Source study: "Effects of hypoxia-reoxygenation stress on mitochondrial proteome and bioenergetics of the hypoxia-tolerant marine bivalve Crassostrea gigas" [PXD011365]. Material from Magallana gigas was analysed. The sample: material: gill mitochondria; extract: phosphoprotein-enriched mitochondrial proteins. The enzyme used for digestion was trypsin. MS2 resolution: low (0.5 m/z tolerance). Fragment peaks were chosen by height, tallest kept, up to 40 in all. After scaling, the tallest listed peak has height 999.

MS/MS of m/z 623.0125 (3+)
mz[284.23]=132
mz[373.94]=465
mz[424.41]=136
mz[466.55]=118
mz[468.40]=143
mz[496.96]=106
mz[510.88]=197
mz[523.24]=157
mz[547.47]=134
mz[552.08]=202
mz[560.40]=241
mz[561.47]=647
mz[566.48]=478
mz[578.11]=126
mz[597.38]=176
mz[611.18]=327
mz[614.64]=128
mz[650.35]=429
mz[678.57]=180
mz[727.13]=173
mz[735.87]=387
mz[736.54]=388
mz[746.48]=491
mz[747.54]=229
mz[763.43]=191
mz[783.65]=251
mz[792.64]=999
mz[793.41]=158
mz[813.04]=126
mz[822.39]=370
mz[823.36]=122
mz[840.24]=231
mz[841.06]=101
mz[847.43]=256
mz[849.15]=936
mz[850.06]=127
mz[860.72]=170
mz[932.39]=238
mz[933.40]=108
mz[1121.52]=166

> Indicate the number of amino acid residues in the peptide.
A total of 17 residues.

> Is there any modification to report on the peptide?
No.

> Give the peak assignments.
| m/z | ion |
|---|---|
| 792.64 | y14²⁺ |
| 849.15 | y15²⁺ |
| 561.47 | b11²⁺ |
| 746.48 | y6 |
| 566.48 | y15³⁺ |
| 373.94 | y6²⁺ |
| 650.35 | y11²⁺ |
| 735.87 | y13²⁺ |
| 847.43 | y7 |
| 747.54 | y6+i |
| 510.88 | b10²⁺ |
| 678.57 | y12²⁺ |
| 1121.52 | b11 |
| 424.41 | y7²⁺ |
| 284.23 | b3 |
| 614.64 | y10²⁺ |

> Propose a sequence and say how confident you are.
GLLLDGAHGWTPTLFIR
ID confidence: 0.99

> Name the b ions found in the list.
b3, b10 and b11.

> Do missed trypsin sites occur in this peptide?
Count: 0.

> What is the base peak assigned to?
The ion y14²⁺ gives the peak at m/z 792.64; it corresponds to the last 14 residues (LDGAHGWTPTLFIR), charge 2+.